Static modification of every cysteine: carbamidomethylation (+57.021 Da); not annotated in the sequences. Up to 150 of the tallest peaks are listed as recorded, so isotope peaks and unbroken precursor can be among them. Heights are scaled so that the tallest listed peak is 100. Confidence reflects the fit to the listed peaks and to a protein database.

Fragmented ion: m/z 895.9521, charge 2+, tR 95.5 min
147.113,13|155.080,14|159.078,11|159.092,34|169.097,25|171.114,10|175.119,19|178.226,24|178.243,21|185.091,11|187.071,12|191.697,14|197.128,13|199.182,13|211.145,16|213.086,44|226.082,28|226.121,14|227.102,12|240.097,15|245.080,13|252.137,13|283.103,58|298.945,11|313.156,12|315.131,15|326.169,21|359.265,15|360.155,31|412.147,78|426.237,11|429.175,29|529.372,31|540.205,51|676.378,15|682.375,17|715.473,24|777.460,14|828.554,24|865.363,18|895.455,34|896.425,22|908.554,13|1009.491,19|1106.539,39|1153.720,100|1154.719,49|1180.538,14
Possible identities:
#1 [Acetyl]-S[Phospho]GGGEQPDILSVGILVK (99%)
Molecular formula: C75H128N19O29P; Calculated mass: 1789.8863 Da; Precursor error: +1.9 ppm; Share of listed intensity explained: 54%; Cleavages seen: 6 of 16; Protein match: Tau-tubulin kinase 2 (Ttbk2, Q3UVR3); Taxon: Mus musculus; Observed mass: 1789.890 Da; Order not fixed by the main ion series: S1-Q6, P7-I9, S11-V12, G13-I14, L15-V16
Ions assigned: 147.113 [y1] | 159.078 [int(GE-CO)] | 171.114 [int(GI)] | 185.091 [int(PD-CO)] | 187.071 [int(GE)] | 213.086 [int(PD)] | 226.082 [b3-H3PO4] | 226.121 [int(QP)] | 283.103 [b4-H3PO4] | 315.131 [int(GEQ)] | 326.169 [int(PDI)] | 359.265 [y3] | 412.147 [b5-H3PO4] | 529.372 [y5] | 540.205 [b6-H3PO4] | 715.473 [y7] | 828.554 [y8] | 865.363 [b9-H3PO4] | 1153.720 [y11] | 1154.719 [y11 isotope]

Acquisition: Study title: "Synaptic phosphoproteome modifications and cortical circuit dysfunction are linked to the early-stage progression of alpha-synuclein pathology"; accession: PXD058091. The sample was prepared from Mus musculus. Digestion: trypsin. These are HCD spectra acquired on Orbitrap Fusion Lumos.